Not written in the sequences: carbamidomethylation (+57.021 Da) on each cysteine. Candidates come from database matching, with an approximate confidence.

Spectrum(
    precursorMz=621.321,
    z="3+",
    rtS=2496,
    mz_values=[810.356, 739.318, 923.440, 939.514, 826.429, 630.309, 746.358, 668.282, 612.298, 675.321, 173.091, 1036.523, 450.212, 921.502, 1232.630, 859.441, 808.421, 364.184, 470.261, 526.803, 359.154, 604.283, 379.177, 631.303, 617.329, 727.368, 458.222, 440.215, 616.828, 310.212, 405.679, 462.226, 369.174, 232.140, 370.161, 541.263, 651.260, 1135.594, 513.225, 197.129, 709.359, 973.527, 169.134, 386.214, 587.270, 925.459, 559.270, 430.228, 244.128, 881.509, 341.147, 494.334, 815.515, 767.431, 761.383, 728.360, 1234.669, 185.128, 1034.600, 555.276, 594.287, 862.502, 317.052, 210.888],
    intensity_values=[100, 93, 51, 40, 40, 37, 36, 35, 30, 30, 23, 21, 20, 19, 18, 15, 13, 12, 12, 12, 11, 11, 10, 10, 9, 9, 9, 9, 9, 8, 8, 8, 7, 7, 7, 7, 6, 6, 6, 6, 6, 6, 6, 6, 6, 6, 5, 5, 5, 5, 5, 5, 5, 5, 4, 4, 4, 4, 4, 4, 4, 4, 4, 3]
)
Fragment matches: 232.14 y2 +GR | 379.18 y3 +M(+15.99) | 450.21 y4 +A | 668.28 y5 +W(+31.99) | 739.32 y6 +A | 370.16 y6++ | 810.36 y7 +A | 405.68 y7++ | 923.44 y8 +L | 462.23 y8++ | 1036.52 y9 +L | 1135.59 y10 +V | 1232.63 y11 +P | 616.83 y11++ | 173.09 b2 +TA | 244.13 b3 +A | 359.15 b4 +D | 458.22 b5 +V | 559.27 b6 +T | 630.31 b7 +A | 727.37 b8 +P | 826.43 b9 +V | 939.51 b10 +L | 386.21 y4-CH4SO | 604.28 y5-CH4SO | 651.26 y5-NH3 | 675.32 y6-CH4SO | 746.36 y7-CH4SO | 859.44 y8-CH4SO | 341.15 b4-H2O | 440.22 b5-H2O | 541.26 b6-H2O | 612.30 b7-H2O | 709.36 b8-H2O | 808.42 b9-H2O | 921.50 b10-H2O | 1034.60 b11-H2O | 430.23 a5 | 169.13 PV-CO internal | 185.13 LA internal | 197.13 PV internal | 310.21 PVL internal | 494.33 PVLLA internal | 617.33 y11++ isotope
Match: TAADVTAPVLLAAW(+31.99)AM(+15.99)GR, 90%
Elemental formula: C81H132N22O26S | Calculated monoisotopic mass: 1860.9404 Da | Matched intensity: 87% | Cleavages seen: 15 of 17 | Protein: Prolipoprotein diacylglyceryl transferase (lgt, A0A0D8FWM8) | Protein positions: 117-134 | Species: Ferrimicrobium acidiphilum | Precursor neutral mass: 1860.941 Da | Residues whose order the peaks leave open: T1-A2, G17-R18

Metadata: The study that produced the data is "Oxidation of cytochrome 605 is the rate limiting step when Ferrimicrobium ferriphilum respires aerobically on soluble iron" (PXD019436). Sample origin: Ferrimicrobium acidiphilum DSM 19497. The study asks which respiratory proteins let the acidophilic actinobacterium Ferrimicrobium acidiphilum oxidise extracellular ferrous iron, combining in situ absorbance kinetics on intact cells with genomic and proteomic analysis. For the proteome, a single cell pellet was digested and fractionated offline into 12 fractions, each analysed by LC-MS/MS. Sample details: strain: DSM 19497; material: cells. Enzymatic digestion was performed using trypsin. Spectra were recorded on Orbitrap Fusion using HCD fragmentation.